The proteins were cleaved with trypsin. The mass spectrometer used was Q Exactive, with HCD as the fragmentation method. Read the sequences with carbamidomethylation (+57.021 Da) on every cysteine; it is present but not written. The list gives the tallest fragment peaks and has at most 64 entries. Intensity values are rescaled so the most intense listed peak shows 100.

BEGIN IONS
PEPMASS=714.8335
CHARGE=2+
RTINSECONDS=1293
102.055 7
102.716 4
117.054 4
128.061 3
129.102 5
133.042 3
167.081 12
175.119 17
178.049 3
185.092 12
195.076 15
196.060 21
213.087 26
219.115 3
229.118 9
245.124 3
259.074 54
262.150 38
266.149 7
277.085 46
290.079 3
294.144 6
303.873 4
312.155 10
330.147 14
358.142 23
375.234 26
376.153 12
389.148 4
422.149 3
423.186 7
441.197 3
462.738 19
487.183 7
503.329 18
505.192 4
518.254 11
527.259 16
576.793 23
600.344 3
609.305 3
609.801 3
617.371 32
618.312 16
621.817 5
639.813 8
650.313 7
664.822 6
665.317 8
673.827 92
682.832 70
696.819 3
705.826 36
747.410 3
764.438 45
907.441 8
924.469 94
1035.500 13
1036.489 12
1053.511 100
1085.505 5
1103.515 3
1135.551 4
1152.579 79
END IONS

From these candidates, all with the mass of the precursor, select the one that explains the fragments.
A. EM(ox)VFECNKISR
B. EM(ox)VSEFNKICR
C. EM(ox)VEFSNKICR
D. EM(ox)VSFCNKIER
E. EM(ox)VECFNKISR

Pick E, EM(ox)VECFNKISR. The counts of b and y ions that match are 12 for A, 8 for B, 11 for C, 8 for D and 16 for E.

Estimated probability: 99%
Peak annotations: 175.12 y1, 262.15 y2, 375.23 y3, 503.33 y4, 617.37 y5, 764.44 y6, 924.47 y7, 462.74 y7^2, 1053.51 y8, 527.26 y8^2, 1152.58 y9, 576.79 y9^2, 650.31 y10^2, 277.09 b2, 376.15 b3, 505.19 b4, 245.12 y2-NH3, 600.34 y5-NH3, 747.41 y6-NH3, 907.44 y7-NH3, 1035.50 y8-H2O, 1036.49 y8-NH3, 518.25 y8-H2O^2, 1135.55 y9-NH3, 618.31 y10-CH4SO^2, 213.09 b2-CH4SO, 259.07 b2-H2O, 312.16 b3-CH4SO, 358.14 b3-H2O, 441.20 b4-CH4SO, 487.18 b4-H2O, 1103.52 b9-CH4SO, 102.06 a1, 682.83 p-CH4SO^2, 705.83 p-H2O^2, 229.12 int VE, 290.08 int EC, 389.15 int VEC, 422.15 int CFN, 133.04 imm. C(cam)